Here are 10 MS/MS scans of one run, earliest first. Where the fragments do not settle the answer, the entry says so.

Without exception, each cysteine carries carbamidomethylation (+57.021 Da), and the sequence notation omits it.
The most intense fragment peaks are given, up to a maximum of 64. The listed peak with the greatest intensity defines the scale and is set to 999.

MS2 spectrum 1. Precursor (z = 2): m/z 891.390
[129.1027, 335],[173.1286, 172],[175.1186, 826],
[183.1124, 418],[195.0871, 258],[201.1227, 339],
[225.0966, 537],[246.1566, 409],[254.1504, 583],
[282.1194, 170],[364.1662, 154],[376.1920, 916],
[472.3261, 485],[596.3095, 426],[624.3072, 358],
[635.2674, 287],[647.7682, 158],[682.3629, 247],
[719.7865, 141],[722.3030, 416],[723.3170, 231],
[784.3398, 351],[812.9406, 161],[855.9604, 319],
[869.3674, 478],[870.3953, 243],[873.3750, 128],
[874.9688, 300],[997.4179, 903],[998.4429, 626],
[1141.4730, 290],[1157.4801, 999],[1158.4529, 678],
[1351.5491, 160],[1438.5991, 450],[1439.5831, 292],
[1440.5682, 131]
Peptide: VTAASGHCGAFSGSDSNR with an M+1 precursor, probability 0.99
Chemical formula: C70H109N25O28S
Explained intensity: 61%
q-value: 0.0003
Fragment annotation:
1157.4801	y11
376.1920	y3
997.4179	y10
175.1186	y1
254.1504	b3-H2O
869.3674	y8
1438.5991	y14
596.3095	a7
183.1124	b2-H2O
722.3030	y7
624.3072	b7
784.3398	b8
201.1227	b2
635.2674	y6
195.0871	internal-GH
173.1286	a2
282.1194	internal-SGH
1351.5491	y13
647.7682	y12²⁺
719.7865	y14²⁺

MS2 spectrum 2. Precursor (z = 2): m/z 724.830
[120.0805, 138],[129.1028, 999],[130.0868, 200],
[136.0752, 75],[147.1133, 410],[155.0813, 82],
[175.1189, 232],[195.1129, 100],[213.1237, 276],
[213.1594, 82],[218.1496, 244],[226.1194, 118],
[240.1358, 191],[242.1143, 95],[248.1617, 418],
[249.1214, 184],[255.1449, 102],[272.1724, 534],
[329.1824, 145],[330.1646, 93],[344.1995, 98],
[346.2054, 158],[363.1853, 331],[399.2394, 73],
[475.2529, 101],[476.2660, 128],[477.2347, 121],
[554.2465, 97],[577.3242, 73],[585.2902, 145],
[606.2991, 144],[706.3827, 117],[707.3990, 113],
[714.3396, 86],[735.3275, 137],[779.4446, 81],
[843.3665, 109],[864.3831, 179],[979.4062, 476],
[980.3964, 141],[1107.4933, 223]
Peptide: [+27.9949]-LAEKDEEMEQAK, probability 0.90
Chemical formula: C59H97N15O25S
Explained intensity: 54%
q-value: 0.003
Fragment annotation:
129.1028	y1-H2O
979.4062	y8
147.1133	y1
213.1237	b2
218.1496	y2
1107.4933	y9
130.0868	y1-NH3
864.3831	y7
346.2054	y3
585.2902	b5
329.1824	y3-NH3
606.2991	y5
735.3275	y6
843.3665	b7
475.2529	y4
195.1129	b2-H2O
554.2465	y9²⁺
714.3396	b6

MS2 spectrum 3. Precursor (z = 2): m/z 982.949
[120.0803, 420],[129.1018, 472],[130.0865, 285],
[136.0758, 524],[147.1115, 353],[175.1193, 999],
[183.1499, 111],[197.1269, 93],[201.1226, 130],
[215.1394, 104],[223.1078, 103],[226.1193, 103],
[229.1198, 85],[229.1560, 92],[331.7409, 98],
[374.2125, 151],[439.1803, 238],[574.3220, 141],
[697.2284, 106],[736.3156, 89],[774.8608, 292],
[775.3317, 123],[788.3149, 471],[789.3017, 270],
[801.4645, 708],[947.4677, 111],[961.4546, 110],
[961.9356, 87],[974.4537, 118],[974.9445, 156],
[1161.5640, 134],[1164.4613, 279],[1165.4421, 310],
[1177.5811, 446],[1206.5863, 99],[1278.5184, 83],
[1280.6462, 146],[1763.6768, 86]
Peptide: TSIDAYDNFDNISLAQR plus a sodium ion in place of a proton (+21.982 Da), site not determined, probability 0.40
Fragment annotation:
175.1193	y1
801.4645	y7
136.0758	imm Y
788.3149	b7
1177.5811	y10
120.0803	imm F
1164.4613	b10
439.1803	b4
374.2125	y3
574.3220	y5
201.1226	internal-SI
974.4537	prec-NH3²⁺

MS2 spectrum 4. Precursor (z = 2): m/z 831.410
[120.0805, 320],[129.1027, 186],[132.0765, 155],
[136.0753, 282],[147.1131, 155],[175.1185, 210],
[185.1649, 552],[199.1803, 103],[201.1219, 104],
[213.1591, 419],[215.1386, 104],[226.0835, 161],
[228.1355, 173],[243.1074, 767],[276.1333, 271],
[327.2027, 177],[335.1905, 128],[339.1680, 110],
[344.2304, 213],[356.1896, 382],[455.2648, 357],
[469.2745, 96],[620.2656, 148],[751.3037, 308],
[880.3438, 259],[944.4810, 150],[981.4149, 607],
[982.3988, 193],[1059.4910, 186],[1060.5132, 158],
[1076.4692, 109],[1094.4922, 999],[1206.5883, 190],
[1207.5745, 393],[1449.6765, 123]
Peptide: VINQILTEMD[-18.0106]GMSTK, probability 0.85
Chemical formula: C70H120N18O24S2
Explained intensity: 66%
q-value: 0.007
Fragment annotation:
1094.4922	y10
243.1074	internal-NQ
981.4149	y9
185.1649	a2
213.1591	b2
1207.5745	y11
455.2648	b4
751.3037	y7
880.3438	y8
129.1027	y1-H2O
327.2027	b3
228.1355	internal-IN
147.1131	y1
620.2656	y6
335.1905	y3
1449.6765	y13
1076.4692	y10-H2O
215.1386	internal-LT
469.2745	internal-INQI

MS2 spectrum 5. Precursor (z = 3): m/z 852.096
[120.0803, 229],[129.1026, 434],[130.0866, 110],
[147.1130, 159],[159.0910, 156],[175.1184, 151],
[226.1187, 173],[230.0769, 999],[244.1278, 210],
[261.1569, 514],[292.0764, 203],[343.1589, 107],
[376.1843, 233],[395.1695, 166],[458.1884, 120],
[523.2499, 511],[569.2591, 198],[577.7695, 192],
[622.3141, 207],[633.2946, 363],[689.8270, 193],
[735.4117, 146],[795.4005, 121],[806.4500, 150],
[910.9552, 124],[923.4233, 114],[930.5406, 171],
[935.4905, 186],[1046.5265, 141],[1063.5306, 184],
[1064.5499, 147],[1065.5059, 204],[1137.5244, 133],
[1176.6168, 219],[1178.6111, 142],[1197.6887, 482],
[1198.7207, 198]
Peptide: N[+0.9840]NIDKLEGDHQLIQEALVFDNK, probability 0.55; NN[+0.9840]IDKLEGDHQLIQEALVFDNK, probability 0.45
These differ only in where the modification sits.
Fragment annotation for the leading candidate:
230.0769	b2
261.1569	y2
523.2499	y4
129.1026	y1-H2O
633.2946	b11²⁺
376.1843	y3
120.0803	imm F
1176.6168	y10
244.1278	y2-NH3
622.3141	y5
569.2591	b10²⁺
689.8270	b12²⁺
935.4905	y8
1063.5306	y9
147.1130	y1
806.4500	y7
735.4117	y6
1046.5265	y9-NH3
1137.5244	b10
458.1884	b4
130.0866	y1-NH3
343.1589	b3

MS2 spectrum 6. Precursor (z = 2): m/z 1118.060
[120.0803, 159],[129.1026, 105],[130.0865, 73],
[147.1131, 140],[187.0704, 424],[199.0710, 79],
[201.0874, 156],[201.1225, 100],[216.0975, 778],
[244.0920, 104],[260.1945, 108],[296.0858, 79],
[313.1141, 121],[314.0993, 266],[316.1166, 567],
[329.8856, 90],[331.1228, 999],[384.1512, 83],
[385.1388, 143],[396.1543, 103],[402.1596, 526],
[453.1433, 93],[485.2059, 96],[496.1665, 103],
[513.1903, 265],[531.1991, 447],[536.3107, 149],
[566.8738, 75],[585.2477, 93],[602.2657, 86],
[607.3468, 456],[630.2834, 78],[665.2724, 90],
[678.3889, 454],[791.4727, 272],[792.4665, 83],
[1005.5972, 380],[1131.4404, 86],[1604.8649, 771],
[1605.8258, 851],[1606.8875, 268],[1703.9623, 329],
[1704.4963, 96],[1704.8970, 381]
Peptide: unidentified

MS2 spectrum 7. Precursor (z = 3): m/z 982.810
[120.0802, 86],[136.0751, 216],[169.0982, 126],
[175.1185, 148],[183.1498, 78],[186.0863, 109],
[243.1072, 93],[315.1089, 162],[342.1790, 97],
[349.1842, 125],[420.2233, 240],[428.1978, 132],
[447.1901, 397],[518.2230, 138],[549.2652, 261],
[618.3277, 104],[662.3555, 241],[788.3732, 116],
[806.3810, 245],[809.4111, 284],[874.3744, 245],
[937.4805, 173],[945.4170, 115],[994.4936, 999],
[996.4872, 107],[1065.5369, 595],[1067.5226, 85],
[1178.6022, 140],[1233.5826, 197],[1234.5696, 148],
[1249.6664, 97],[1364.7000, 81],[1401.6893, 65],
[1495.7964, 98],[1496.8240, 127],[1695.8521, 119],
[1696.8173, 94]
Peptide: GQGVYLGMP[+15.9949]GCLPAYDALAGQFIEASSR with an M+2 precursor, probability 0.80; GQGVYLGMPGCLP[+15.9949]AYDALAGQFIEASSR with an M+2 precursor, probability 0.20
These differ only in where the modification sits.
Fragment annotation for the leading candidate:
994.4936	y9
1065.5369	y10
447.1901	internal-PAYD
809.4111	y7
549.2652	y5
806.3810	b8
662.3555	y6
420.2233	y4
136.0751	imm Y
937.4805	y8
175.1185	y1
1178.6022	y11
518.2230	internal-PAYDA
428.1978	internal-GCLP
169.0982	internal-PA
349.1842	y3
1695.8521	y16
788.3732	b8-H2O
186.0863	b2
618.3277	b6
342.1790	b4
1249.6664	y12
243.1072	b3
120.0802	imm F
1364.7000	y13

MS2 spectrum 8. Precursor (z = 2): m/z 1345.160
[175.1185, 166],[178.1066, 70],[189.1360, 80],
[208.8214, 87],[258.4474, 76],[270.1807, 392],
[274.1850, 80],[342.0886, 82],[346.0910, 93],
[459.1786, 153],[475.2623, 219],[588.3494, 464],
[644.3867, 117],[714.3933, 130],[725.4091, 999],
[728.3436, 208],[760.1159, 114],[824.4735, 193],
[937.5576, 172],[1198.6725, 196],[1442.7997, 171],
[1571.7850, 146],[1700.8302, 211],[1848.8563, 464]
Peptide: VGIIDDDIFEEDENFLVHLSNVR with an M+1 precursor, probability 0.99
Chemical formula: C119H182N30O41
Explained intensity: 70%
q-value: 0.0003
Fragment annotation:
725.4091	y6
588.3494	y5
270.1807	b3
475.2623	y4
1700.8302	y14
728.3436	b7
1198.6725	y10
824.4735	y7
937.5576	y8
175.1185	y1
1571.7850	y13
346.0910	internal-DDD
274.1850	y2

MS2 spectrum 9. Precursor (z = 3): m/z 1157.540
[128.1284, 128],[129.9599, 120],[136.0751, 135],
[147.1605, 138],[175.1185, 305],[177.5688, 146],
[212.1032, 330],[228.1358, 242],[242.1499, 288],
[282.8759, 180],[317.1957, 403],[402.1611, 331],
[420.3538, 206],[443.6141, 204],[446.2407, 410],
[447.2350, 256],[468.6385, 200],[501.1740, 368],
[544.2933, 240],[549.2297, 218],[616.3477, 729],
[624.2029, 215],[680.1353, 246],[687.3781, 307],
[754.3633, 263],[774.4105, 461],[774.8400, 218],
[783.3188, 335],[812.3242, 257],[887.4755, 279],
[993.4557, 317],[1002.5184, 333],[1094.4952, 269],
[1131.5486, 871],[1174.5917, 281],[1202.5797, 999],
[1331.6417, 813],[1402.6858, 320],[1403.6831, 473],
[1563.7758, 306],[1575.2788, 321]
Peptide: NPAPCQDPITGENLASCLQAEAEDISAAVEAAR with an M+2 precursor, probability 0.85; NPAPCQDPITGEN[+0.9840]LASCLQAEAEDISAAVEAAR with an M+1 precursor, probability 0.05
The extra dalton could be deamidation or an isotope peak.
Chemical formula: C142H230N42O55S2
Explained intensity: 66%
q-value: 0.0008
Fragment annotation for the leading candidate:
1202.5797	y12
1131.5486	y11
1331.6417	y13
616.3477	y6
1403.6831	y14 13C
774.4105	y8
446.2407	y4
317.1957	y3
501.1740	internal-PCQD
783.3188	b7
1002.5184	y10
402.1611	internal-TGEN
212.1032	b2
1402.6858	y14
993.4557	b9
687.3781	y7
175.1185	y1
242.1499	internal-LQ
1094.4952	b10
228.1358	internal-NL

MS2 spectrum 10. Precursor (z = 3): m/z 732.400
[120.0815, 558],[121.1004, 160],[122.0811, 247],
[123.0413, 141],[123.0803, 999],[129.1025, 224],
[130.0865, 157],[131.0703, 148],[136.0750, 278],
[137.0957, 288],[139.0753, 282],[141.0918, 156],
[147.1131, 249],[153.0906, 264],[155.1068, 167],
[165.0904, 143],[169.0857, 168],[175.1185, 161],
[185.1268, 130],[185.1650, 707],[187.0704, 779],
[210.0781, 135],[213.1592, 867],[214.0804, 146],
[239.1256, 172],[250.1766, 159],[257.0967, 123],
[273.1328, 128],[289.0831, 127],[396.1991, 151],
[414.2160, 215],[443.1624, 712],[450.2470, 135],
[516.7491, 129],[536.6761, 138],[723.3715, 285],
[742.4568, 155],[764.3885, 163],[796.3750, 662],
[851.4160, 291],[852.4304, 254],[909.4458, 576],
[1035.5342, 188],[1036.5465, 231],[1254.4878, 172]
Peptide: VLVIGAHGPLEAALQCLFQR with an M+3 precursor, probability 0.70
Fragment annotation:
213.1592	b2
185.1650	a2
120.0815	imm F
851.4160	y6
1036.5465	y8 13C
1035.5342	y8
175.1185	y1
450.2470	y3

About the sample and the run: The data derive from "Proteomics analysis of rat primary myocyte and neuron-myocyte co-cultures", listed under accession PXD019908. The biological material was derived from Rattus norvegicus. The study asks how sympathetic neurons affect cardiomyocyte network dynamics and conduction, using neonatal rat cardiomyocyte monocultures and sympathetic stellate neuron–cardiomyocyte co-cultures. Label-free proteomics compared co-cultures with myocyte monocultures. Only the co-culture runs are in this set. Experimental condition: material: neonatal cardiomyocyte and sympathetic neuron co-culture cells; treatment: co-culture with sympathetic stellate neurons. Enzyme used for proteolysis: trypsin. Acquisition instrument: Q Exactive.